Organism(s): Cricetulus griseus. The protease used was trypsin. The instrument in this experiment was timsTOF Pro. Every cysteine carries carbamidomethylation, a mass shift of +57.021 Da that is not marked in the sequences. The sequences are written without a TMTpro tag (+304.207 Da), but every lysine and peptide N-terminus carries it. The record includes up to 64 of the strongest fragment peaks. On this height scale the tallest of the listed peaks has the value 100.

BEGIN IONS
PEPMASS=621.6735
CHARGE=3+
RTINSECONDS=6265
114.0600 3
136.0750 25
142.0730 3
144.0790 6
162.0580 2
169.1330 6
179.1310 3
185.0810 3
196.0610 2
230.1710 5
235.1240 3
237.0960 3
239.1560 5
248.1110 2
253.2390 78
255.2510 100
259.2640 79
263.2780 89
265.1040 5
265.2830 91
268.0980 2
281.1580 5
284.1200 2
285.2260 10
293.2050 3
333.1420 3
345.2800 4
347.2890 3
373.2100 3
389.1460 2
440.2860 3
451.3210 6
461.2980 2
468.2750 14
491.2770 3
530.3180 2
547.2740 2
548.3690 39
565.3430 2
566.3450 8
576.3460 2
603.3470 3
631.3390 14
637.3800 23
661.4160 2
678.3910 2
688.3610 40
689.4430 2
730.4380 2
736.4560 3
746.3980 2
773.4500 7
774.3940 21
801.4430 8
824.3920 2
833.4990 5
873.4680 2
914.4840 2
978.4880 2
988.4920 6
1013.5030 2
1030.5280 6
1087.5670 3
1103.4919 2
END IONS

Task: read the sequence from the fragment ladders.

Converting the precursor at m/z 621.6735 (3+) to neutral mass gives 1861.999 Da.

In the y series, reading runs from the C-terminus and begins at water plus a proton (19.018):
y1 451.3210: +432.3032 = K(+304.21)
y2 566.3450: +115.0240 = D
y3 637.3800: +71.0350 = A
y4 736.4560: +99.0760 = V
y5 833.4990: +97.0430 = P
Step from the last y ion to MH+: 1029.51 = a stretch that the mass alone does not identify

b fragments, read from the N-terminus, starting with one proton (1.007):
b1 468.2750: +467.2677 = Y with the terminal +304.21
b2 631.3390: +163.0640 = Y
b3 688.3610: +57.0220 = G
b4 801.4430: +113.0820 = L/I
b6 1030.5280: +229.0850 = maybe D + N; order not shown

Putting the steps together: YYGL(229.0850 Da)PVADK. This is not a full sequence. Mass does not tell L from I, so L stands for either.

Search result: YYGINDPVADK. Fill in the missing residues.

229.0850 Da is ND, whose residues add up to 229.070.
Calculated mass 1862.007 Da; observed 1861.999 Da.

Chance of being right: 99%
Peak labels:
136.0750: imm(Y)
440.2860: a1+
451.3210: y1+
468.2750: b1+
566.3450: y2+
603.3470: a2+
631.3390: b2+
637.3800: y3+
688.3610: b3+
736.4560: y4+
773.4500: a4+
801.4430: b4+
833.4990: y5+
1013.5030: b6-NH3+
1030.5280: b6+